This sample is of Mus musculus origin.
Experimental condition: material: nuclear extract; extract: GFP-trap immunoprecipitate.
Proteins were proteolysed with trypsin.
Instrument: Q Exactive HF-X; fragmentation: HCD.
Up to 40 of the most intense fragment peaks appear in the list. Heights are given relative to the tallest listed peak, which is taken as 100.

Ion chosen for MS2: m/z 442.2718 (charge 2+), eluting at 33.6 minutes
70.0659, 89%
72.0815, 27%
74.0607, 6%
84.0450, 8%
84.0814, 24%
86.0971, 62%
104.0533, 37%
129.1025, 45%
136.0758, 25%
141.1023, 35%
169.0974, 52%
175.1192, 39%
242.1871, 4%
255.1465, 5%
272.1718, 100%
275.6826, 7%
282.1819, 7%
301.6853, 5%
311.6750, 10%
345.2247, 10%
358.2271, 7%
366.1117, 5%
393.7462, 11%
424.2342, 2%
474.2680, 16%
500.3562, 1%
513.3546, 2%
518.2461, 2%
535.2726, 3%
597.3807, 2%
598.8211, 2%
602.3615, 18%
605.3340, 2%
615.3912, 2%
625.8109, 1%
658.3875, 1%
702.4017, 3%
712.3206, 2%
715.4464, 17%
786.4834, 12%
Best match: PALKEGLR - 99%
Bonds covered: 6 of 7
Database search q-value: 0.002
Source protein: Kinesin-like protein KIF2C (Kif2c, Q922S8)
Location: 98-105
Taxon: Mus musculus
Precursor neutral mass: 882.529 Da
Cleavage: one end was not made by the enzyme
Residues whose order the peaks leave open: G6-L7
Fragment matches: immonium P (70.07), immonium E-H2O (84.05), immonium K-NH3 (84.08), immonium L/I (86.10), a2 (141.10), b2 (169.10), y1 (175.12), int(LK) (242.19), b3 (282.18), y5++ (301.69), y3 (345.22), y6++ (358.23), y7++ (393.75), y4 (474.27), y5 (602.36), y6 (715.45), y7 (786.48)